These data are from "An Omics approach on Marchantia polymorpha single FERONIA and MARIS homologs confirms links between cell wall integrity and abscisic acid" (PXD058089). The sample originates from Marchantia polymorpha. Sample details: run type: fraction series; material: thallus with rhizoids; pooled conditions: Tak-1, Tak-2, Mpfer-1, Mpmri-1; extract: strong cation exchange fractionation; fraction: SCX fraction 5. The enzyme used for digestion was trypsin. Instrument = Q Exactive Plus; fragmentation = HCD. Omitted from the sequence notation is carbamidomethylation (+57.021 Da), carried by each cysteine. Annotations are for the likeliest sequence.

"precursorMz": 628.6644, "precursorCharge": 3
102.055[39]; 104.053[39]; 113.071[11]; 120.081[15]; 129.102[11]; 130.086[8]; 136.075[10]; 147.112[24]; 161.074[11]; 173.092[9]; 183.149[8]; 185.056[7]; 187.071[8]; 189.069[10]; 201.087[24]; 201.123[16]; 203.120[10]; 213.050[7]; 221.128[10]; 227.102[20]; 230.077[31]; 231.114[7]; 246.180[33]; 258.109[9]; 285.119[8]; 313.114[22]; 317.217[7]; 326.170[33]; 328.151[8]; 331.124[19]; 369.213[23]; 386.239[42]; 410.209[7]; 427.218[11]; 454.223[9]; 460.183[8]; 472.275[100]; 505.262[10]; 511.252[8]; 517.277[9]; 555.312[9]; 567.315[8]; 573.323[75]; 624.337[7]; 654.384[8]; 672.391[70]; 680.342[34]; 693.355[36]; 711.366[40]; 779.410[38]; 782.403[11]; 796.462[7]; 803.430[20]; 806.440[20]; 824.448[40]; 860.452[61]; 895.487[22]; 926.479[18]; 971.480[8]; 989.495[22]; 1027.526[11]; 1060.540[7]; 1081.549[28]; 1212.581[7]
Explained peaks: 147.112 [y1], 246.180 [y2], 472.275 [y4], 573.323 [y5], 672.391 [y6], 803.430 [y7], 860.452 [y8], 989.495 [y9], 1060.540 [y10], 567.315 [b5], 624.337 [b6], 711.366 [b7], 824.448 [b8], 895.487 [b9], 1081.549 [b11], 1212.581 [b12], 129.102 [y1-H2O], 130.086 [y1-NH3], 555.312 [y5-H2O], 654.384 [y6-H2O], 971.480 [y9-H2O], 693.355 [b7-H2O], 806.440 [b8-H2O], 183.149 [a2], 161.074 [GM-CO internal], 173.092 [AE-CO internal], 187.071 [EG internal], 189.069 [GM internal], 201.087 [AE internal], 201.123 [SL internal], 203.120 [MV-CO internal], 227.102 [PE internal], 231.114 [MV internal], 258.109 [AEG internal], 326.170 [PLD internal], 328.151 [TPE internal], 427.218 [VTPE internal], 511.252 [PLDQG internal], 102.055 [immonium E], 104.053 [immonium M]
Suggested sequence: IPLDQGSLAEGMVTPEVK
Probability: 98%
Mods: none; Theoretical neutral mass: 1882.9710 Da; Bonds covered: 12 of 17; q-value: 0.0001; Taxon: Marchantia polymorpha; Observed mass: 1882.971 Da; Stretches of unproven order: I1-Q5, P15-E16